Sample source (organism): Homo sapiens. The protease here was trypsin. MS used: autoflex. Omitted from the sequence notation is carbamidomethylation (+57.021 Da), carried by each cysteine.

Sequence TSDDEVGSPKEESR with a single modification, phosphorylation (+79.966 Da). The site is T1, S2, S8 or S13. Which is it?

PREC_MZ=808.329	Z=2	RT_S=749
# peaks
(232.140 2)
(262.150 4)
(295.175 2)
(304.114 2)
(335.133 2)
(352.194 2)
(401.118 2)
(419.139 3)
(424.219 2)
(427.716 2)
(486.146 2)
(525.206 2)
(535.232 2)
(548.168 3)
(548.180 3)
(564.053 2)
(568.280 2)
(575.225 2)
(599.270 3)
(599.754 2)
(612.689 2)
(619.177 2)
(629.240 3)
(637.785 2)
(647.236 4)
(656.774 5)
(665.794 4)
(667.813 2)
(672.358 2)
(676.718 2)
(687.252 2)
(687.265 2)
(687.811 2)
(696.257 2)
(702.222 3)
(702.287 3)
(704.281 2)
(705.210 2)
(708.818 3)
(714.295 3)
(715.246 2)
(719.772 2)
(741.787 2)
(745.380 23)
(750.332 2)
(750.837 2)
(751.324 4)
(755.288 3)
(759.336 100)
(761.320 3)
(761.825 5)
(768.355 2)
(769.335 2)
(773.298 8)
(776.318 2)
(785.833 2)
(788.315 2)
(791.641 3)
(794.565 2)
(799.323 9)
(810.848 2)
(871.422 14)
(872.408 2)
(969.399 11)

y2 at 262.150 and y6 at 745.380 can be matched with the modification on S8, but not with it on S13. The site that agrees with y10²⁺ at 599.270, y11²⁺ at 656.774 and y8 at 969.399 is S8 and not S2. The site that agrees with y10²⁺ at 599.270, y11²⁺ at 656.774 and y8 at 969.399 is S8 and not T1. The site turns out to be S8: TSDDEVGS(ph)PKEESR.

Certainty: 99%
Marked peaks:
ion	m/z
y2	262.150
y6	745.380
y8	969.399
y10²⁺	599.270
y11²⁺	656.774
y12²⁺	714.295
b3	304.114
b4	419.139
b5	548.180
b7	704.281
y8-H3PO4	871.422
y13-H3PO4²⁺	708.818
b6-H2O	629.240
b8-H3PO4	773.298
parent-H3PO4²⁺	759.336
parent-H2O²⁺	799.323